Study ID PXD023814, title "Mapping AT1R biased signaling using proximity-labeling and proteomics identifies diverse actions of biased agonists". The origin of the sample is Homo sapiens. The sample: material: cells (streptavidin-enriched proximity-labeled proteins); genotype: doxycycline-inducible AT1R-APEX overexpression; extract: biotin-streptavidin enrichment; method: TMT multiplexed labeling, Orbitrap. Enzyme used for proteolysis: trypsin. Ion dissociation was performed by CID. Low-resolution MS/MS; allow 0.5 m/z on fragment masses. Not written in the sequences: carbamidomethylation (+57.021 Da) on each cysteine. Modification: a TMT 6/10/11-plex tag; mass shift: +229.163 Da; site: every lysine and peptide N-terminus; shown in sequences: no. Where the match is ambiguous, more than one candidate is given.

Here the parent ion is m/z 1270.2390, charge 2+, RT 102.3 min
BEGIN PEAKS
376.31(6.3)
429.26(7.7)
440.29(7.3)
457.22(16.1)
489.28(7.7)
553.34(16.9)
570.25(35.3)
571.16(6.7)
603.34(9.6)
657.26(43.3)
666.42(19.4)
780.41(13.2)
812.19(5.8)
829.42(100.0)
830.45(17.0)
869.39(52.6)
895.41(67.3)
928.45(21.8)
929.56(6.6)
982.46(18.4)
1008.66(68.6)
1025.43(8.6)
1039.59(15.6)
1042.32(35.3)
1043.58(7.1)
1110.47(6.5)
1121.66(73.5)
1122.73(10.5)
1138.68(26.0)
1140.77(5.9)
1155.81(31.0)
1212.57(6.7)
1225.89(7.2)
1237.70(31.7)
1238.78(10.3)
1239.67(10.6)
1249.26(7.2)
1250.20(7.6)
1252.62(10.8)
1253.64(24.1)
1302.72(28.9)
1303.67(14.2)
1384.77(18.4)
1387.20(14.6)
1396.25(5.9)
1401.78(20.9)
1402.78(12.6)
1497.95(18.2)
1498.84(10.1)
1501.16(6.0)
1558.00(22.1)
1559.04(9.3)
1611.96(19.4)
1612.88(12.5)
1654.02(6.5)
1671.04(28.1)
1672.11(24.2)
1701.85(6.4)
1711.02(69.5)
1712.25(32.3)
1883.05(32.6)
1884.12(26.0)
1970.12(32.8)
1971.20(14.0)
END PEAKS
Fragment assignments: 376.31 = y1, 429.26 = a2, 440.29 = b2-NH3, 457.22 = b2, 489.28 = y2, 553.34 = b3-NH3, 570.25 = b3, 571.16 = b3 M+1, 603.34 = y3, 657.26 = b4, 829.42 = y5, 830.45 = y5 M+1, 869.39 = b6, 928.45 = y6, 929.56 = y6 M+1, 982.46 = b7, 1025.43 = y7-NH3, 1039.59 = b8, 1042.32 = y17^2 or y7, 1121.66 = b9-NH3, 1122.73 = b9-NH3 M+1, 1138.68 = b9, 1155.81 = y8, 1237.70 = b10, 1238.78 = b10 M+1, 1302.72 = y9, 1303.67 = y9 M+1, 1384.77 = b11, 1401.78 = y10, 1402.78 = y10 M+1, 1497.95 = b12, 1498.84 = b12 M+1, 1558.00 = y12, 1559.04 = y12 M+1, 1611.96 = b13, 1612.88 = b13 M+1, 1654.02 = y13-NH3, 1671.04 = y13, 1672.11 = y13 M+1, 1711.02 = b14, 1883.05 = y15, 1884.12 = y15 M+1, 1970.12 = y16, 1971.20 = y16 M+1
Assignment: NLISPDLGVVFLNVPENLK
Confidence: 90%
Chemical formula: C112[13C]8H197N25[15N]2O32
Calculated mass: 2538.4827 Da
Precursor error: -7.6 ppm
Matched intensity: 76%
Cleavages seen: 15 of 18